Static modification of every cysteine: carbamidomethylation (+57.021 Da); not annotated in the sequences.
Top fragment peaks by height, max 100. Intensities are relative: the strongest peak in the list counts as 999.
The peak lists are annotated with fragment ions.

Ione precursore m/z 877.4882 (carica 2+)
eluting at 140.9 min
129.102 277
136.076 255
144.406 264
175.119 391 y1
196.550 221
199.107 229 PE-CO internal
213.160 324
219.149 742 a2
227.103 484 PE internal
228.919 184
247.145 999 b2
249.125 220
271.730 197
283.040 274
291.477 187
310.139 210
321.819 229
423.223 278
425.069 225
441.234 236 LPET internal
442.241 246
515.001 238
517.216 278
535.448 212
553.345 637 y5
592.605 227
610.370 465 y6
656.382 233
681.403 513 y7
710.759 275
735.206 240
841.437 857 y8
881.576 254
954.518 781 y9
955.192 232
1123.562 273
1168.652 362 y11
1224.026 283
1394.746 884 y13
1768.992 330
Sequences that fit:
1. VFLPETILCAGPPALR (99%)
PTMs: only the fixed ones; Molecular formula: C81H132N20O21S; Mass error: +1.2 ppm; Cleavages seen: 9 of 15; Protein: LRRCT domain-containing protein (A0A671WBN0)

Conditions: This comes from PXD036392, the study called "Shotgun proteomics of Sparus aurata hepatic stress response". The sample was sourced from Sparus aurata. The sample: material: liver; trial: net handling; time: 45 days. Protease used: trypsin. Analysis was carried out on Q Exactive.